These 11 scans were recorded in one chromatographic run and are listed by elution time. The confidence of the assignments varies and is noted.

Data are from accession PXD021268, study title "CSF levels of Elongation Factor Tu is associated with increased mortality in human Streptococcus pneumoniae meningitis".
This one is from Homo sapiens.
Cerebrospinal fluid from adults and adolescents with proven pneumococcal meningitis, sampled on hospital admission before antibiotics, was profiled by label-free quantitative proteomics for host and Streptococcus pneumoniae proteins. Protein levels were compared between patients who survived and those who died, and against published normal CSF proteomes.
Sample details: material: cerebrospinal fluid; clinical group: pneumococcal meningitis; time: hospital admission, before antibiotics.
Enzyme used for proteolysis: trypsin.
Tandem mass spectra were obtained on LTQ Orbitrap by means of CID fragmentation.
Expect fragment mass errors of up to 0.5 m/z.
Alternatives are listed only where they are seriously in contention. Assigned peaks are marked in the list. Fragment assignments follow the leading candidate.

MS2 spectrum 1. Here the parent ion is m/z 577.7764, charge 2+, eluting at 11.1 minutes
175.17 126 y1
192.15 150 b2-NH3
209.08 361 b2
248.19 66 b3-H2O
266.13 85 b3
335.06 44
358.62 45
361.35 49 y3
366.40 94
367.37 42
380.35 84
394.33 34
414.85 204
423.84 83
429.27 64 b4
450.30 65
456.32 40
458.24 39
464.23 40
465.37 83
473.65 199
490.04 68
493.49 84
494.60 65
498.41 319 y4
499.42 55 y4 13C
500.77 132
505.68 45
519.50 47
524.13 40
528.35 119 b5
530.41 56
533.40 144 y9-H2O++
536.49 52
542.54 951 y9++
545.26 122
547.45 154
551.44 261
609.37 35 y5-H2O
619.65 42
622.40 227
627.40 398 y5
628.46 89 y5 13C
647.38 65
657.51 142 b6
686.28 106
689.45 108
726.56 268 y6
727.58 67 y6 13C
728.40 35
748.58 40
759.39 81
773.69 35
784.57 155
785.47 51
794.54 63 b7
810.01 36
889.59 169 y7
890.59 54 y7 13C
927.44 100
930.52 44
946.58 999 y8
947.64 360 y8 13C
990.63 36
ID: AHGYVEHSVR
ID confidence: 0.99

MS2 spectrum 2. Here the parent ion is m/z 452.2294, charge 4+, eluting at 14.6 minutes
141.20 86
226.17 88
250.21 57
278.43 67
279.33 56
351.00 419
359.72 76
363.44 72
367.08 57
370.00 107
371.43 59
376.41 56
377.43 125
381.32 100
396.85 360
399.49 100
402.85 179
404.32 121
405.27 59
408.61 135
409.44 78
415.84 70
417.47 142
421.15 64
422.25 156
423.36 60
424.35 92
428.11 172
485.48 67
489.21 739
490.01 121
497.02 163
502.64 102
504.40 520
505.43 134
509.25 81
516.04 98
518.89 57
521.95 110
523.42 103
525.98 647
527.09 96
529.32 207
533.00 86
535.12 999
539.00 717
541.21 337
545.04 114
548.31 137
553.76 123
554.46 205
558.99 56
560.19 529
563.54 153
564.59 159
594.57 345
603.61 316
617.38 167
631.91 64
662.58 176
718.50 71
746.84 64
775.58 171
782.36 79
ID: unidentified

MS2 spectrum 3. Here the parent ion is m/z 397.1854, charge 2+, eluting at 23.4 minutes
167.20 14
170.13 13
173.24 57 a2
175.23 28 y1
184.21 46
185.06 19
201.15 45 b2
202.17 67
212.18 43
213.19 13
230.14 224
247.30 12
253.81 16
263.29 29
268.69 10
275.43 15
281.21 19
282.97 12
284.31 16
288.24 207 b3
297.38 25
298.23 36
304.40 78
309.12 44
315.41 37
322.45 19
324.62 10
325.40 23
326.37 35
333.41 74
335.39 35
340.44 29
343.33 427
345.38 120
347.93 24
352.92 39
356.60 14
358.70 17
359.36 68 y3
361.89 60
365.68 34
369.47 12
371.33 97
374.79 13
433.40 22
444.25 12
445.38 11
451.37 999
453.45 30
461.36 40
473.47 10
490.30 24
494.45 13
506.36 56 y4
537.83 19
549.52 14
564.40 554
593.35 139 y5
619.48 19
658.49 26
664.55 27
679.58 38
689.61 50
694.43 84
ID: EASFSPR
ID confidence: 0.40
Also possible: other [0.60]

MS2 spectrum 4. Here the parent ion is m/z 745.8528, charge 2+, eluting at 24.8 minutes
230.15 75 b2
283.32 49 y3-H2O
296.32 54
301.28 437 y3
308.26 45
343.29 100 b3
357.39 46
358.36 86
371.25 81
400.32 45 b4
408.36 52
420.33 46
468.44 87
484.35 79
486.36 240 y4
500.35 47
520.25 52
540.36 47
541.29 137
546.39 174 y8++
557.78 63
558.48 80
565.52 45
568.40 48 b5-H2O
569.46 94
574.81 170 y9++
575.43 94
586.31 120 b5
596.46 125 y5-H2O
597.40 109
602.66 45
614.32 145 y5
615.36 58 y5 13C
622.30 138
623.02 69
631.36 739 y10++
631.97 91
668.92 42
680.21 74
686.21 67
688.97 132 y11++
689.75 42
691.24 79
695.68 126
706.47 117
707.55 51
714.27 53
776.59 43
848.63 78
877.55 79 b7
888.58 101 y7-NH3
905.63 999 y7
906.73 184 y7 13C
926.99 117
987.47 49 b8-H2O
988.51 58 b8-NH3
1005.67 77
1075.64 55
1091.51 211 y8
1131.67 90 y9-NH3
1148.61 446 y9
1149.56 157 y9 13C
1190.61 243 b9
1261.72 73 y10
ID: NDLGWYQQK(cam)PGK
ID confidence: 0.75
Also possible: other [0.25]

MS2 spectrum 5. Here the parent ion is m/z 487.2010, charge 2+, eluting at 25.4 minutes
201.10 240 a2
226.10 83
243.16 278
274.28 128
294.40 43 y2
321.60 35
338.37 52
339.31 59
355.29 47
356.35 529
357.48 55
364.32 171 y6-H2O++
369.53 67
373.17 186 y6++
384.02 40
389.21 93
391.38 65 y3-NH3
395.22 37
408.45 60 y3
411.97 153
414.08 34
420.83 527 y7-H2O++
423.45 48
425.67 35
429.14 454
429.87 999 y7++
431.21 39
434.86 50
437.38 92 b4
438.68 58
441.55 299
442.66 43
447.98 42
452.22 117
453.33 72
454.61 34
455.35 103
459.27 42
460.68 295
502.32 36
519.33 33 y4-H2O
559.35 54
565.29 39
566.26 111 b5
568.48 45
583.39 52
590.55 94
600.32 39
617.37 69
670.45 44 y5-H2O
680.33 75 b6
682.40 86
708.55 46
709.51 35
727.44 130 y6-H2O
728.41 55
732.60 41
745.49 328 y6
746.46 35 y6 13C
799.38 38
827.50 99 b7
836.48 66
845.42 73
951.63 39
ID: DLGEENFK and a sodium ion in place of a proton (+21.982 Da), position not fixed by the fragments
ID confidence: 0.90

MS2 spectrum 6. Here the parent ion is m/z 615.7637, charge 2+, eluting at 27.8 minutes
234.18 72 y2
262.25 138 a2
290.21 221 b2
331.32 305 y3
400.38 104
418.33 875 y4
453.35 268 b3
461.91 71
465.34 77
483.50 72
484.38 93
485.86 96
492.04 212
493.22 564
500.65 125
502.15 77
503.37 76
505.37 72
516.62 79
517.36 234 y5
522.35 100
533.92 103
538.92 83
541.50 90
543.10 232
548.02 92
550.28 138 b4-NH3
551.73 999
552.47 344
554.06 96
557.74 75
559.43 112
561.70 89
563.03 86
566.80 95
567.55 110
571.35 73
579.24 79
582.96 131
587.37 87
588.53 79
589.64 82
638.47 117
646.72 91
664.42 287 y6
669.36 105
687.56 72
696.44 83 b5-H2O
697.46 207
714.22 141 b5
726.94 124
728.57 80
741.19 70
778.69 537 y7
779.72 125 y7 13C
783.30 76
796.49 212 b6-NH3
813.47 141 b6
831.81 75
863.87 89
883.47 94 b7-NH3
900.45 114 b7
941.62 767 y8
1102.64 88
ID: C(cam)EYNFVSPSK
ID confidence: 0.99

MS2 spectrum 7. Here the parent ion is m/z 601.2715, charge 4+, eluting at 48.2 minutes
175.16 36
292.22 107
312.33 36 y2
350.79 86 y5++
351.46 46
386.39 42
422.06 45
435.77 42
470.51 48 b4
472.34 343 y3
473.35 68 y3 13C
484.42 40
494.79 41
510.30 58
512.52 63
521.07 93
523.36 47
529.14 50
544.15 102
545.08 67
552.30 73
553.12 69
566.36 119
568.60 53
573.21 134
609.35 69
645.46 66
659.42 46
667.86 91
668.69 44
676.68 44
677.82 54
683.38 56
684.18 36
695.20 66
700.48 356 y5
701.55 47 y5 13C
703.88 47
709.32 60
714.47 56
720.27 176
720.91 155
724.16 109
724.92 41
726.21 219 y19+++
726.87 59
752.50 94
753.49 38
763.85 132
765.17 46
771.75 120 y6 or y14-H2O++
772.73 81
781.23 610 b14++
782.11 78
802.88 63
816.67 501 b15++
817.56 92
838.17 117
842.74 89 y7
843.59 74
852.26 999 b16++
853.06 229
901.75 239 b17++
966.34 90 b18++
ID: LLQDEFPGIPSPLDAAVEC(cam)HR + a potassium ion in place of a proton (+37.956 Da) (site open)
ID confidence: 0.90

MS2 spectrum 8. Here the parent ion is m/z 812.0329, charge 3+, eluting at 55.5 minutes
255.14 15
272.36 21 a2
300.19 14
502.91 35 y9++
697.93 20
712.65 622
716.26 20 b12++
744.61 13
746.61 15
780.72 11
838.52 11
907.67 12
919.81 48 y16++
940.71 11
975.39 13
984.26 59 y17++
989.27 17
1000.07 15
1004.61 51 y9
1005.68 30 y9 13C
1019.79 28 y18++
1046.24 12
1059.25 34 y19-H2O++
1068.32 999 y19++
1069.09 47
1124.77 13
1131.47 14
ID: WLPAEYEDGFSLPYGWTPGVK + a sodium ion in place of a proton (+21.982 Da) (site open)
ID confidence: 0.40
Also possible: other [0.60]

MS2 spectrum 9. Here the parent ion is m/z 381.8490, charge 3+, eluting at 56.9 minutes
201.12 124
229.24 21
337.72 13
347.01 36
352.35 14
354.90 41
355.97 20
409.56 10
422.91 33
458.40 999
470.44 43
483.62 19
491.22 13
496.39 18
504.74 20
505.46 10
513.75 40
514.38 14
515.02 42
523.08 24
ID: unassigned

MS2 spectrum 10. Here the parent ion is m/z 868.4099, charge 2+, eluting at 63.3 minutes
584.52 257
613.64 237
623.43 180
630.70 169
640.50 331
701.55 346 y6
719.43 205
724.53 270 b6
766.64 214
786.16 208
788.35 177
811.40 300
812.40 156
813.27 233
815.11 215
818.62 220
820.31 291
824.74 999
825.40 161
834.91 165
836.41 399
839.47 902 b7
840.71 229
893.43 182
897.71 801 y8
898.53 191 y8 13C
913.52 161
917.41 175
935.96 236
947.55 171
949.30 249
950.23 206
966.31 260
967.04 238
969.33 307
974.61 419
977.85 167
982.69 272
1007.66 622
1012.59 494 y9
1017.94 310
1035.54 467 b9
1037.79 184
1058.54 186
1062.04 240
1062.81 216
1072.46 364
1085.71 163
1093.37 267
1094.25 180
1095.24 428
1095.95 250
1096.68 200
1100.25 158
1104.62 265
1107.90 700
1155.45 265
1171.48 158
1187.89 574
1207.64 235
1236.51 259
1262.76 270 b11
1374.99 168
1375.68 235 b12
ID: IFENGYDPVNLLNDI
ID confidence: 0.45
Also possible: other [0.55]

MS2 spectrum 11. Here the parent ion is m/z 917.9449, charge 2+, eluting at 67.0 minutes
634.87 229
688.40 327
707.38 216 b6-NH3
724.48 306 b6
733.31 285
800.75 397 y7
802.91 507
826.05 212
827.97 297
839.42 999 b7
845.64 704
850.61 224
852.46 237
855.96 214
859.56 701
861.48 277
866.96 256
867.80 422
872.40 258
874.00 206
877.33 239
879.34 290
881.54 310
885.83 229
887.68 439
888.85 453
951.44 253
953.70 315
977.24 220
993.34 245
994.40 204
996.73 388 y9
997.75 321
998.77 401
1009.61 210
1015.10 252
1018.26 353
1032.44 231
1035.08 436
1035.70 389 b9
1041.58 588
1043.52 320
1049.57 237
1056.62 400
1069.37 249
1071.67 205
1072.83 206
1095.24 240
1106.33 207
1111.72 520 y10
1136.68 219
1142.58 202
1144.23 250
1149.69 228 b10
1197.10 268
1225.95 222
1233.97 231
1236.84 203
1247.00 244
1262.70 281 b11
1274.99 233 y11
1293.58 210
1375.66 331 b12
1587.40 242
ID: IFENGYDPVNLLNDIV
ID confidence: 0.90